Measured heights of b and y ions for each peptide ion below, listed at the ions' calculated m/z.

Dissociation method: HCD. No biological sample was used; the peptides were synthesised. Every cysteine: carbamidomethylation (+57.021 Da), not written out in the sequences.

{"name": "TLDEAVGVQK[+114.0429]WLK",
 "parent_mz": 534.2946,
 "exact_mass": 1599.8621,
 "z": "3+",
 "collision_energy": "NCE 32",
 "ms2": [[1142.6681, 9, "y9"], [1071.6310, 25, "y8"], [972.5625, 100, "y7"], [915.5411, 15, "y6"], [816.4727, 43, "y5"], [750.4145, 2, "y12²⁺"], [693.8724, 9, "y11²⁺"], [688.4141, 31, "y4"], [686.3356, 7, "b7"], [636.3589, 2, "y10²⁺"], [629.3141, 3, "b6"], [571.8376, 7, "y9²⁺"], [536.3191, 12, "y8²⁺"], [530.2457, 9, "b5"], [486.7849, 9, "y7²⁺"], [459.2086, 2, "b4"], [458.2742, 3, "y6²⁺"], [446.2762, 17, "y3"], [408.7400, 2, "y5²⁺"], [330.1660, 8, "b3"], [260.1969, 10, "y2"], [215.1390, 33, "b2"], [147.1128, 23, "y1"]]}

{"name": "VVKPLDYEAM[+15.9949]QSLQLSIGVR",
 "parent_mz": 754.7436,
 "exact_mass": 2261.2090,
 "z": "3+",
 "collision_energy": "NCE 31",
 "ms2": [[1247.6776, 4, "y11"], [1162.5813, 10, "b10"], [1100.6422, 28, "y10"], [1015.5459, 15, "b9"], [972.5837, 55, "y9"], [968.4958, 4, "y17²⁺"], [944.5088, 12, "b8"], [919.9695, 3, "y16²⁺"], [885.5516, 53, "y8"], [815.4662, 3, "b7"], [772.4676, 100, "y7"], [745.8816, 5, "b13²⁺"], [724.3823, 3, "y13²⁺"], [652.4028, 4, "b6"], [644.4090, 77, "y6"], [581.7943, 2, "b10²⁺"], [531.3250, 70, "y5"], [508.2766, 9, "b9²⁺"], [472.7580, 3, "b8²⁺"], [444.2929, 24, "y4"], [331.2088, 36, "y3"], [327.2391, 3, "b3"], [274.1874, 3, "y2"], [199.1441, 15, "b2"], [175.1190, 26, "y1"]]}

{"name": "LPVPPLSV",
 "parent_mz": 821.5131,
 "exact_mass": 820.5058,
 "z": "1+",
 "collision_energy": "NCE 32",
 "ms2": [[708.4291, 1, "y7"], [704.4341, 2, "b7"], [617.4021, 3, "b6"], [611.3763, 2, "y6"], [512.3079, 100, "y5"], [415.2551, 6, "y4"], [407.2653, 5, "b4"], [310.2125, 1, "b3"], [211.1441, 6, "b2"]]}